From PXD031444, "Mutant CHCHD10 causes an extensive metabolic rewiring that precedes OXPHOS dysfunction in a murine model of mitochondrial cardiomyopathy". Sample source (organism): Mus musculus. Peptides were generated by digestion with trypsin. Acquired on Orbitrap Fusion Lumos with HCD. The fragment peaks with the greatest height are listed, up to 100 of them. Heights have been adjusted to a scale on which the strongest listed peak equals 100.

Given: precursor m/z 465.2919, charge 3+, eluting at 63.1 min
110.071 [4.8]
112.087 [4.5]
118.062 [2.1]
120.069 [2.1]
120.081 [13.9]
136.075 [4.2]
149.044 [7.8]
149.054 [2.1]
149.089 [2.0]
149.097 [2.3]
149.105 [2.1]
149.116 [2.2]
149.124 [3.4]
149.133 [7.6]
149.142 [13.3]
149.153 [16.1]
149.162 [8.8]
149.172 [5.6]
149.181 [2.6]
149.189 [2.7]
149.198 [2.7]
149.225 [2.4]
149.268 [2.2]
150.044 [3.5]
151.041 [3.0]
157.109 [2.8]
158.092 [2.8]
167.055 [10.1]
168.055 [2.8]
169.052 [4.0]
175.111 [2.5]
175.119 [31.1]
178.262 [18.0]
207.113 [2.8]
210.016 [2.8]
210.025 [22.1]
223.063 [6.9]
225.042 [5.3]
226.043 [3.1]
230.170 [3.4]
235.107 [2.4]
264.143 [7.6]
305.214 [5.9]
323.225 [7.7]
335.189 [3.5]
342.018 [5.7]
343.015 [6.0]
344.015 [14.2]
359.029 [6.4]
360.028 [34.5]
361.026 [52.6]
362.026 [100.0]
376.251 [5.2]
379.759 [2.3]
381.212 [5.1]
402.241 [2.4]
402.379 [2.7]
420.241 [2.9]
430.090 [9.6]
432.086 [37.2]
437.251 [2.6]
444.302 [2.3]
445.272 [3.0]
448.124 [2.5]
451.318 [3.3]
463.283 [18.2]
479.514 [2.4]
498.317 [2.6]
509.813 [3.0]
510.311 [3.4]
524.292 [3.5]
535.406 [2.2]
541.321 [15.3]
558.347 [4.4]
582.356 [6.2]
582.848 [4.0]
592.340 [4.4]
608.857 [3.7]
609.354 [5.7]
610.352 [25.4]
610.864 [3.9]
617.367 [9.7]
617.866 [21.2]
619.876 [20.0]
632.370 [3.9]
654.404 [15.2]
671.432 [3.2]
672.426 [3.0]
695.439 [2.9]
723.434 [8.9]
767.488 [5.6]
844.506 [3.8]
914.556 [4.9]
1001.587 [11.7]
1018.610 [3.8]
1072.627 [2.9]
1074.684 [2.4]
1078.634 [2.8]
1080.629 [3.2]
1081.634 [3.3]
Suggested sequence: (tmtpro)-ASFLLNLRR
Probability correct: 99%
Mods: a TMTpro tag on the N-terminus | Molecular formula: C57[13C]7H109N17[15N]2O15 | Calculated monoisotopic mass: 1392.8526 Da | Mass error: +0.9 ppm | Matched intensity: 26% | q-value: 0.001 | From protein: Unconventional myosin-Ic (Myo1c, Q9WTI7) | Protein positions: 814-822 | Neutral mass: 1392.854 Da
Matched peaks: 175.119: y1; 444.302: y3; 558.347: y4; 671.432: y5; 1018.610: y8; 509.813: y8^2+; 376.251: b1; 463.283: b2; 610.352: b3; 723.434: b4; 157.109: y1-H2O; 158.092: y1-NH3; 541.321: y4-NH3; 654.404: y5-NH3; 767.488: y6-NH3; 914.556: y7-NH3; 1001.587: y8-NH3; 445.272: b2-H2O; 592.340: b3-H2O; 582.356: a3; 695.439: a4; 112.087: imm(R-NH3); 120.081: imm(F); 305.214: intact tag; 510.311: y8^2+ M+1